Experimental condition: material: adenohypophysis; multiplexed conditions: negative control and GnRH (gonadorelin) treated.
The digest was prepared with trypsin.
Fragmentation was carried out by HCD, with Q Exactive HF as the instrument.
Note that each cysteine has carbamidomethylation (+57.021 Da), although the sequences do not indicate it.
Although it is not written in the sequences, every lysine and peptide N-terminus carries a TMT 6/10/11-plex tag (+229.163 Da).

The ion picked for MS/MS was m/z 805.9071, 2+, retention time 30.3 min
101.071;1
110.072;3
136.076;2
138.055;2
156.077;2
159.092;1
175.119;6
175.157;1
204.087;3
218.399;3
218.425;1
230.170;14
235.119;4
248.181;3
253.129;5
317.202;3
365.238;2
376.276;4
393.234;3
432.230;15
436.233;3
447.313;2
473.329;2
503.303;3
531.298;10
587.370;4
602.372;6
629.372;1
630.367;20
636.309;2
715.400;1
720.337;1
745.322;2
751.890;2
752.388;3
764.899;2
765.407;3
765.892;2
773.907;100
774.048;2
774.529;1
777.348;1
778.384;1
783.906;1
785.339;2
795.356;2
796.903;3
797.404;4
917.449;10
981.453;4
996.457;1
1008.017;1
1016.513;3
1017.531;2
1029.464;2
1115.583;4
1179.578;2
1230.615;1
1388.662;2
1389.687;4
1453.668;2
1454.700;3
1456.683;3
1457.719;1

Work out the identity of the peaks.
175.119 (y1 +R), 436.233 (y3 +NF), 636.309 (y5 +AE), 981.453 (y8 +PM[Oxidation]T), 1179.578 (y10 +VV), 317.202 (b1 +S), 432.230 (b2 +D), 531.298 (b3 +V), 630.367 (b4 +V), 720.337 (y6-NH3), 917.449 (y8-CH4SO), 1016.513 (y9-CH4SO), 1115.583 (y10-CH4SO), 1230.615 (y11-CH4SO), 503.303 (a3), 602.372 (a4), 773.907 (p-CH4SO++), 796.903 (p-H2O++), 230.170 (whole tag), 797.404 (p-H2O++ M+1)

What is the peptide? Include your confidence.
SDVVPM[Oxidation]TAENFR [confident]

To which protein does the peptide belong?
peptidylprolyl isomerase (Ppie, A0ABK0L608), residues 162 to 173.

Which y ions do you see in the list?
y1, y3, y5, y8 and y10.